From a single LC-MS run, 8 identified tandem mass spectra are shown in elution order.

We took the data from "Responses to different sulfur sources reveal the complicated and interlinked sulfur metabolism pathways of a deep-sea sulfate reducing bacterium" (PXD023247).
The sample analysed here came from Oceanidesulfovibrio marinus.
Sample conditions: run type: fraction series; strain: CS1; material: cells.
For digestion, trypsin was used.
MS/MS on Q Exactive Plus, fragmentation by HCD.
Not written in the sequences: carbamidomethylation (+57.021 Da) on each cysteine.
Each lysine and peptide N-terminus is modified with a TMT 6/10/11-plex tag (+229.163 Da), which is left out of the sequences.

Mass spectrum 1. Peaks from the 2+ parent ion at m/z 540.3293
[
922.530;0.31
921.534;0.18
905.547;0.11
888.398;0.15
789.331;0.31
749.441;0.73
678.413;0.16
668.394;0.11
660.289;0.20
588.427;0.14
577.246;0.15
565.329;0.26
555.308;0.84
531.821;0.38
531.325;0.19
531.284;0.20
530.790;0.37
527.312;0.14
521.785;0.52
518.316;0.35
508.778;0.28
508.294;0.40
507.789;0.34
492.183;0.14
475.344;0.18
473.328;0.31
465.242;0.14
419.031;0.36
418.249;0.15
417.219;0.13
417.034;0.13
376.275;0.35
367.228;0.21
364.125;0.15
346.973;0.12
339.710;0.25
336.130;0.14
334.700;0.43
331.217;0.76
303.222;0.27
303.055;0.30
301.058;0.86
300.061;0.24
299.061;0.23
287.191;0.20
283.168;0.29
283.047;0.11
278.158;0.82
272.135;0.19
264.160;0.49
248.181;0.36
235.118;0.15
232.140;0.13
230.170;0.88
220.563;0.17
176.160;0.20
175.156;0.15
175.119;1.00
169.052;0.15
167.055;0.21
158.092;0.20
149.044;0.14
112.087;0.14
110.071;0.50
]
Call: TPHLINR
ID confidence: fairly high, 95%
Lower-ranked matches: nothing close
Mods: only the fixed ones | Chemical formula: C45[13C]4H83N14[15N]O12 | Mass error: -0.9 ppm | Matched intensity: 31%
Ions assigned:
- 110.071: H immonium
- 112.087: R-NH3 immonium
- 158.092: y1-NH3
- 175.119: y1
- 230.170: whole tag
- 272.135: y2-NH3
- 303.222: a1
- 331.217: b1
- 339.710: b4^2
- 531.325: precursor-H2O^2
- 531.821: precursor-NH3^2
- 565.329: b3
- 678.413: b4
- 749.441: y6
- 905.547: b6
Looks chimeric with: TSHLVEM[+15.9949]CGQGR, 3+, precursor 540.60. Ions: y2 232.140, y4 417.219, b2 418.249, b3 555.308, y5 577.246, b4 668.394

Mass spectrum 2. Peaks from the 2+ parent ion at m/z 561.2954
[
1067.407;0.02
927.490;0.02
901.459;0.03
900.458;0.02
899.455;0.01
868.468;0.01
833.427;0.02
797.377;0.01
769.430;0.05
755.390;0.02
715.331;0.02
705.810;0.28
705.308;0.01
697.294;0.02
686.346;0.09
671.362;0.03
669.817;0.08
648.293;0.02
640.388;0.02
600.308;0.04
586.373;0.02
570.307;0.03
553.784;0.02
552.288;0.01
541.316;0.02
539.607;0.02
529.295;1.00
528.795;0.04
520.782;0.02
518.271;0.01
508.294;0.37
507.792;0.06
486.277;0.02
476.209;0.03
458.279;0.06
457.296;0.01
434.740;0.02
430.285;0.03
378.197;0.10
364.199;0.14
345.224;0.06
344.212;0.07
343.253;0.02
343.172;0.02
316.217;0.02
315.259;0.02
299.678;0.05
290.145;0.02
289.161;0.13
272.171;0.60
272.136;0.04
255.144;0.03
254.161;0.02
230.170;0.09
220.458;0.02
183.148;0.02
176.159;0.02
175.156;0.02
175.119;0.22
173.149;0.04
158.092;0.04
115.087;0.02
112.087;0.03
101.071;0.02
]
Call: IDM[+15.9949]VENR
ID confidence: fairly high, 90%
Lower-ranked matches: nothing close
Mods: oxidation on M3 | Chemical formula: C43[13C]4H81N12[15N]O16S | Mass error: +1.2 ppm | Matched intensity: 41% | Protein: Argininosuccinate synthase (argG, A0A6P1ZFM9)
Ions assigned:
- 112.087: R-NH3 immonium
- 158.092: y1-NH3
- 175.119: y1
- 230.170: whole tag
- 272.136: y2-NH3
- 289.161: y2
- 315.259: a1
- 343.253: b1
- 430.285: a2
- 458.279: b2
- 529.295: precursor-CH4SO^2
- 541.316: b3-CH4SO
- 552.288: precursor-H2O^2
- 600.308: y5-CH4SO
- 640.388: b4-CH4SO
- 715.331: y6-CH4SO
- 769.430: b5-CH4SO
- 833.427: b5

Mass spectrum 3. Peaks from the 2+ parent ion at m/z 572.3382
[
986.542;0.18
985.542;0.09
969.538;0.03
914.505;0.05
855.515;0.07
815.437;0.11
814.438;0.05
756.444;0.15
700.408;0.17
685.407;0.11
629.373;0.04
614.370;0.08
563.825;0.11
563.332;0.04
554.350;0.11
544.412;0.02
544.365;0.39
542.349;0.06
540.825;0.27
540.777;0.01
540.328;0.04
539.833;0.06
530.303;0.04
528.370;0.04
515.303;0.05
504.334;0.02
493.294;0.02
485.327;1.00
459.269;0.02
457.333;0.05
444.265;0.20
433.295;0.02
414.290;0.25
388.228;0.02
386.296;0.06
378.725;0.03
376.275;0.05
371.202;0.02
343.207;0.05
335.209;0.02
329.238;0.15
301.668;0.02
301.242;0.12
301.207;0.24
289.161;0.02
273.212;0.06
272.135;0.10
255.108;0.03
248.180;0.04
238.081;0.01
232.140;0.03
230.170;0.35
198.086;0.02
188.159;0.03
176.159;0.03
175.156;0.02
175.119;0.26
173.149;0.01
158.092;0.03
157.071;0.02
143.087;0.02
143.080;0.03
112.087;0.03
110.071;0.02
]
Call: VDAVAAVNR
ID confidence: high, 99%
Lower-ranked matches: nothing close
Mods: only the fixed ones | Chemical formula: C46[13C]4H87N14[15N]O15 | Mass error: +0.7 ppm | Matched intensity: 39% | Protein: Metal ABC transporter ATP-binding protein (DQK91_17455, A0A6P1ZFS0)
Ions assigned:
- 112.087: R-NH3 immonium
- 158.092: y1-NH3
- 175.119: y1
- 230.170: whole tag
- 272.135: y2-NH3
- 289.161: y2
- 301.242: a1
- 329.238: b1
- 371.202: y3-NH3
- 388.228: y3
- 444.265: b2
- 459.269: y4
- 515.303: b3
- 530.303: y5
- 563.332: precursor-H2O^2
- 563.825: precursor-NH3^2
- 614.370: b4
- 629.373: y6
- 685.407: b5
- 700.408: y7
- 756.444: b6
- 815.437: y8
- 855.515: b7

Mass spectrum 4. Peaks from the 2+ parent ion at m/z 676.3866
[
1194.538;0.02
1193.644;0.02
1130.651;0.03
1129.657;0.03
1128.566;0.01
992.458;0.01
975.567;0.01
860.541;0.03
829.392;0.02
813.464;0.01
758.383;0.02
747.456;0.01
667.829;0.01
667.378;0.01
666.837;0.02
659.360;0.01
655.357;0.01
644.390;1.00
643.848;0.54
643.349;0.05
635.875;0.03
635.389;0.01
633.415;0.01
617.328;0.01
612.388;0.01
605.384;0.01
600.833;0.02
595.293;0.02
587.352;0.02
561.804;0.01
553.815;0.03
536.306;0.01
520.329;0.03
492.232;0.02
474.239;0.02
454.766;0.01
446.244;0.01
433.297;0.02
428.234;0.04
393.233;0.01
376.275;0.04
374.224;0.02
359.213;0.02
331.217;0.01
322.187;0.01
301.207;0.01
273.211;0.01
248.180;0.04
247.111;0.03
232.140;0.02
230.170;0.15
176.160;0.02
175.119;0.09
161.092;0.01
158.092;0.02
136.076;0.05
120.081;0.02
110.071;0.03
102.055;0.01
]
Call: M[+15.9949]DLNLSGK
ID confidence: fairly high, 90%
Lower-ranked matches: nothing close
Mods: oxidation on M1 | Chemical formula: C52[13C]8H104N12[15N]2O18S | Mass error: +0.3 ppm | Matched intensity: 49% | Protein: SDR family oxidoreductase (DQK91_05295, A0A6P1ZL74)
Ions assigned:
- 230.170: whole tag
- 376.275: y1
- 428.234: b2-CH4SO
- 433.297: y2
- 492.232: b2
- 520.329: y3
- 633.415: y4
- 644.390: precursor-CH4SO^2
- 655.357: b4-CH4SO
- 667.378: precursor-H2O^2
- 747.456: y5
- 860.541: y6
- 975.567: y7
Looks chimeric with: YSDSFYVSR, 2+, precursor 676.84. Ions: y1 175.119, b3 595.293, y6 758.383, b5 829.392, b6 992.458

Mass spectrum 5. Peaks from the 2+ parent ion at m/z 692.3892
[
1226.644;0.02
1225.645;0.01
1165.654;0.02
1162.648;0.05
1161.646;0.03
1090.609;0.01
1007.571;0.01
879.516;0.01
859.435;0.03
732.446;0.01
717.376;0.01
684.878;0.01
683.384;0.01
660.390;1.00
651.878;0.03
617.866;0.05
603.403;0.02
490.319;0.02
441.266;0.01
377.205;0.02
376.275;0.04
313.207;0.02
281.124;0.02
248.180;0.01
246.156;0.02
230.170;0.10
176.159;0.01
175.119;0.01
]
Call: M[+15.9949]QFELNK
ID confidence: fairly high, 90%
Lower-ranked matches: nothing close
Mods: oxidation on M1 | Chemical formula: C56[13C]8H104N12[15N]2O17S | Mass error: +0.3 ppm | Matched intensity: 79% | Protein: SPOR domain-containing protein (DQK91_08270, A0A6P1ZHC5)
Ions assigned:
- 230.170: whole tag
- 376.275: y1
- 377.205: b1
- 441.266: b2-CH4SO
- 490.319: y2
- 603.403: y3
- 660.390: precursor-CH4SO^2
- 683.384: precursor-H2O^2
- 717.376: b4-CH4SO
- 732.446: y4
- 879.516: y5
- 1007.571: y6

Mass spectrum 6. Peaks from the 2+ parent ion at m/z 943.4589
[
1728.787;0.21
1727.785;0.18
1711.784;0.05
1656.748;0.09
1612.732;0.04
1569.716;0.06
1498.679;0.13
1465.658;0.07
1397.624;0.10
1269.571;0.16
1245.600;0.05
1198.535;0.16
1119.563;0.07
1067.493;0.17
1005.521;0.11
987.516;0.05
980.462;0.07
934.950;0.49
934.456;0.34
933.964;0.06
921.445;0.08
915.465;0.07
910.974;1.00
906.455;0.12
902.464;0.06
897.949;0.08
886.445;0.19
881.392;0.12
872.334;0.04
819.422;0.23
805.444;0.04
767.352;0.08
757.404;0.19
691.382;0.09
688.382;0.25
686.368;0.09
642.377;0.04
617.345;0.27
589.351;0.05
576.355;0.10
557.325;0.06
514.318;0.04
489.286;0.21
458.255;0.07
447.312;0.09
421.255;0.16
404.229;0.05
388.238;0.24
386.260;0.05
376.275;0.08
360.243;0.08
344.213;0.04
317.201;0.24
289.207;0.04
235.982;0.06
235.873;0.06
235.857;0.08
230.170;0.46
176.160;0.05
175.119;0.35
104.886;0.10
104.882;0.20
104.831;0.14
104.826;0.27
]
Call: SATQAMSVNGCEFVR
ID confidence: high, 99%
Lower-ranked matches: nothing close
Mods: only the fixed ones | Chemical formula: C75[13C]4H129N22[15N]O26S2 | Mass error: +0.4 ppm | Matched intensity: 55%
Ions assigned:
- 175.119: y1
- 230.170: whole tag
- 289.207: a1
- 317.201: b1
- 360.243: a2
- 388.238: b2
- 404.229: y3-NH3
- 421.255: y3
- 489.286: b3
- 589.351: a4
- 617.345: b4
- 688.382: b5
- 767.352: y6
- 819.422: b6
- 881.392: y7
- 906.455: b7
- 934.456: precursor-H2O^2
- 934.950: precursor-NH3^2
- 980.462: y8
- 987.516: b8-H2O
- 1005.521: b8
- 1067.493: y9
- 1119.563: b9
- 1198.535: y10
- 1269.571: y11
- 1397.624: y12
- 1465.658: b12
- 1498.679: y13
- 1569.716: y14
- 1612.732: b13
- 1711.784: b14

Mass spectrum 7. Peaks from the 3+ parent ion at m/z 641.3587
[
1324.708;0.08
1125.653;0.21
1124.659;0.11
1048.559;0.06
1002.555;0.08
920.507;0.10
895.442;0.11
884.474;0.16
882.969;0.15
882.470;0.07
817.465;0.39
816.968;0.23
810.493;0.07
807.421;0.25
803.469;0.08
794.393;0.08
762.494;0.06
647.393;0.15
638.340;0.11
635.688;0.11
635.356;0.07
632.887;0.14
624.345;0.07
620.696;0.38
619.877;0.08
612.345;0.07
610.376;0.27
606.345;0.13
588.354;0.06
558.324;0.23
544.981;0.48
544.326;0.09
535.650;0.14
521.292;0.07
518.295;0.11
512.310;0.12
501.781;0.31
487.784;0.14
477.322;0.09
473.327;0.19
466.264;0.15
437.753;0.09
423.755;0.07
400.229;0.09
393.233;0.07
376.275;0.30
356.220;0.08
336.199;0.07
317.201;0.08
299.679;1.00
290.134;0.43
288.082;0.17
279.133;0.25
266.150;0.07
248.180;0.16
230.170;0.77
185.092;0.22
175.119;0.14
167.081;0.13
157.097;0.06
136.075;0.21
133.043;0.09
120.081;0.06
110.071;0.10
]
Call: RPDLYGALCKPSS
ID confidence: high, 99%
Lower-ranked matches: nothing close
Mods: only the fixed ones | Chemical formula: C79[13C]8H142N20[15N]2O24S | Mass error: +2.4 ppm | Matched intensity: 46% | Protein: N-carbamoylputrescine amidase (aguB, A0ABX6NCQ8)
Ions assigned:
- 133.043: C(cam) immonium
- 136.075: Y immonium
- 230.170: whole tag
- 290.134: y3
- 299.679: b3^2
- 356.220: b4^2
- 437.753: b5^2
- 466.264: b6^2
- 501.781: b7^2
- 558.324: b8^2
- 635.356: precursor-H2O^3
- 635.688: precursor-H2O^3 M+1
- 638.340: b9^2
- 647.393: y4
- 807.421: y5
- 816.968: b10^2
- 817.465: b10^2 M+1
- 920.507: y6
- 1002.555: b7
- 1048.559: y8
- 1324.708: y10

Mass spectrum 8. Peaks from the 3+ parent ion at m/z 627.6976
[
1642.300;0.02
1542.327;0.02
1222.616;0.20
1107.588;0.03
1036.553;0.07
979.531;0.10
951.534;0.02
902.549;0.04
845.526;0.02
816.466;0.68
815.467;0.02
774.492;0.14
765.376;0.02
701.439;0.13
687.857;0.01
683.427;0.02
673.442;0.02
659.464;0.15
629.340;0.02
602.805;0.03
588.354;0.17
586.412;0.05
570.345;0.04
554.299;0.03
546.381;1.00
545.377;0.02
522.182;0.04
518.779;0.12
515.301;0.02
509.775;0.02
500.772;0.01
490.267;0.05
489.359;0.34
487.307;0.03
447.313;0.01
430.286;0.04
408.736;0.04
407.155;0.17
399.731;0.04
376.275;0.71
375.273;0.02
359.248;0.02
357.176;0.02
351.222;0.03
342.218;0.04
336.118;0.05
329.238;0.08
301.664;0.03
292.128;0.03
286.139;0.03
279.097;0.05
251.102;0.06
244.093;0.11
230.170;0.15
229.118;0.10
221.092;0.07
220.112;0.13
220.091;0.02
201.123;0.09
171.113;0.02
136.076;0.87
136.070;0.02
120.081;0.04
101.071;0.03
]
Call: VTGTLDYGADLGLK
ID confidence: high, 99%
Lower-ranked matches: nothing close
Mods: only the fixed ones | Chemical formula: C79[13C]8H143N17[15N]2O26 | Mass error: +2.6 ppm | Matched intensity: 86%
Ions assigned:
- 136.076: Y immonium
- 171.113: internal LG
- 201.123: internal LD-CO
- 221.092: internal YG
- 229.118: internal LD
- 230.170: whole tag
- 244.093: internal GAD
- 251.102: internal DY-CO
- 279.097: internal DY
- 286.139: internal DLG
- 292.128: internal YGA
- 329.238: b1
- 336.118: internal DYG
- 357.176: internal GADL
- 359.248: y1-NH3
- 376.275: y1
- 407.155: internal DYGA
- 430.286: b2
- 487.307: b3
- 489.359: y2
- 546.381: y3
- 570.345: b4-H2O
- 588.354: b4
- 659.464: y4
- 673.442: a5
- 683.427: b5-H2O
- 701.439: b5
- 774.492: y5
- 816.466: b6
- 845.526: y6
- 902.549: y7
- 951.534: a7
- 979.531: b7
- 1036.553: b8
- 1107.588: b9
- 1222.616: b10